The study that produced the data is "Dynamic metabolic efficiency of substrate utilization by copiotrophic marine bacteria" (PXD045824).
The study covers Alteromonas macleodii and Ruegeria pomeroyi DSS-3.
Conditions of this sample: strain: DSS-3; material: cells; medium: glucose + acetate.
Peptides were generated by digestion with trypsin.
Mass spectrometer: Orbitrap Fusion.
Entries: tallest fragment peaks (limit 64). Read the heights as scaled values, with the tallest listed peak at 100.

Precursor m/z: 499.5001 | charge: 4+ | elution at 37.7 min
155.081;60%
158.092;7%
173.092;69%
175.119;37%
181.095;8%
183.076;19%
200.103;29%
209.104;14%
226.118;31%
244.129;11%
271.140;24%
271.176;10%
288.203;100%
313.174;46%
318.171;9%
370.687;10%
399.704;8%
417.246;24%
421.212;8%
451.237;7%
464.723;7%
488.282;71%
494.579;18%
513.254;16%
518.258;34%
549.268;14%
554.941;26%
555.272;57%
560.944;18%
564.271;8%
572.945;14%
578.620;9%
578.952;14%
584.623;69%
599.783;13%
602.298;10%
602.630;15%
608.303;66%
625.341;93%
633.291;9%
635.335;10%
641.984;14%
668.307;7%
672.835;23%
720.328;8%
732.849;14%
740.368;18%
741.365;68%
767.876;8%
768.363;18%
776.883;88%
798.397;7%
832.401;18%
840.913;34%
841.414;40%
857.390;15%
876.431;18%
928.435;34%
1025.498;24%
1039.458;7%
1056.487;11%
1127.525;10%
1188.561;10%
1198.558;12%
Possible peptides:
#1 ATAAQAHRYPSTDHAELR - firm, 99%
Modified residues: none; Formula: C84H131N29O28; Mass error: -0.3 ppm; Intensity explained: 78%; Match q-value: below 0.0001; From protein: Histidinol-phosphate aminotransferase (hisC, Q5LNM6); Observed mass: 1993.971 Da; Stretches of unproven order: none
Marked peaks:
175.119 y1
288.203 y2
417.246 y3
488.282 y4
625.341 y5
313.174 y5^2+
740.368 y6
370.687 y6^2+
841.414 y7
421.212 y7^2+
464.723 y8^2+
1025.498 y9
513.254 y9^2+
1188.561 y10
672.835 y11^2+
741.365 y12^2+
494.579 y12^3+
776.883 y13^2+
518.258 y13^3+
840.913 y14^2+
560.944 y14^3+
876.431 y15^2+
584.623 y15^3+
608.303 y16^3+
641.984 y17^3+
173.092 b2
244.129 b3
158.092 y1-NH3
271.176 y2-NH3
732.849 y12-NH3^2+
767.876 y13-H2O^2+
768.363 y13-NH3^2+
832.401 y14-NH3^2+
155.081 b2-H2O
226.118 b3-H2O
200.103 internal-AQ
209.104 internal-AH
271.140 internal-AAQ